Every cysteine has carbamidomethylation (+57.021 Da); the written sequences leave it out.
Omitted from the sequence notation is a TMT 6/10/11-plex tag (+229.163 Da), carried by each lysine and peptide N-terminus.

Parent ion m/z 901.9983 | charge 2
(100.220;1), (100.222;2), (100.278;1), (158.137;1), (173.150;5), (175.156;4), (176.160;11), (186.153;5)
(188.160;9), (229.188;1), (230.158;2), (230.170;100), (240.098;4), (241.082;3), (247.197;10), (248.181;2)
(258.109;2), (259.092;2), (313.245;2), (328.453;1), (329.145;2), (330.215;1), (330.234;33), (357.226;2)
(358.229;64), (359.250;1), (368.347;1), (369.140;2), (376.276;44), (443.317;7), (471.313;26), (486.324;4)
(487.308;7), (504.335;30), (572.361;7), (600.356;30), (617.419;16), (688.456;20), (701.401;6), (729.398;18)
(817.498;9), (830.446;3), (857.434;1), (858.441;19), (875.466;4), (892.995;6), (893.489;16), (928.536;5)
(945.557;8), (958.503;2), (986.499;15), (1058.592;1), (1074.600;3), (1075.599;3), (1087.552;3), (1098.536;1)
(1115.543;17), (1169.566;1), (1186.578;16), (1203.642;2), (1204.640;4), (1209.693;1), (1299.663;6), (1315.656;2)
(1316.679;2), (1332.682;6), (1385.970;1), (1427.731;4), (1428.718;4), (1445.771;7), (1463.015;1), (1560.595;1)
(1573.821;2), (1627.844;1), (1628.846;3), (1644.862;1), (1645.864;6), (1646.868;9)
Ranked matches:
#1 QLEEEQQ[+0.9840]ALQK: almost certain
Precursor mass error: -0.4 ppm; Matched intensity: 84%; Cleavages seen: 10 of 10; Protein's organism: Mus musculus; Observed mass: 1801.982 Da; Order not fixed by the main ion series: none
Peak assignments: y1 (376.28); y2 (504.34); y3 (617.42); y4 (688.46); y5 (817.50); y6 (945.56); y7 (1074.60); y8 (1203.64); y9 (1332.68); y10 (1445.77); b1 (358.23); b2 (471.31); b3 (600.36); b4 (729.40); b5 (858.44); b6 (986.50); b7 (1115.54); b8 (1186.58); b9 (1299.66); b10 (1427.73); y1-NH3 (359.25); y2-H2O (486.32); y2-NH3 (487.31); y6-NH3 (928.54); y9-NH3 (1315.66); a1 (330.23); a2 (443.32); a3 (572.36); a4 (701.40); a5 (830.45); a6 (958.50); a7 (1087.55); precursor-H2O²⁺ (893.00); precursor-NH3²⁺ (893.49); internal EQ-H2O (240.10); internal EE-H2O (241.08); internal EQ (258.11); internal EE (259.09); internal QQ[+0.9840]A (329.15); whole tag (230.17); y7 13C (1075.60)

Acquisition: Sample organism: Mus musculus. Sample conditions: strain: C57BL/6 background; material: tibialis anterior muscle; health: mixed: healthy and Duchenne muscular dystrophy models; time: 16 weeks of age; multiplexed genotypes: wild type, mdx, mdx52 (3 mice each); fraction: IEF fraction 26. Protease: trypsin. How were the spectra acquired? On Q Exactive, using HCD.